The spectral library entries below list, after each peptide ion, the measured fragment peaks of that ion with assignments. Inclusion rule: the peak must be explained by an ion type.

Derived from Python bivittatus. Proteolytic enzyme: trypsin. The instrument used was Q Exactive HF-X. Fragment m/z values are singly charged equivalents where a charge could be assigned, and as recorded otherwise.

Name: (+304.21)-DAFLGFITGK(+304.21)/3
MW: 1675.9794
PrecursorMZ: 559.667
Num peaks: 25
120.081 90 F immonium
159.076 1 int. TG
177.102 6 int. GF-28
187.144 3 int. IT-28
205.097 2 int. GF
215.139 6 int. IT
305.199 3 y3^2
305.214 4 cleaved tag
352.735 1 y4-18^2
362.209 1 int. FIT
420.241 7 b1
451.320 20 y1
463.285 1 a2
491.278 15 b2
508.341 52 y2
591.379 2 y3-18
609.389 62 y3
610.352 6 a3
638.347 47 b3
722.473 7 y4
723.438 3 a4
751.431 23 b4
808.452 100 b5
927.525 17 a6
955.521 31 b6
ID confidence: high, 99%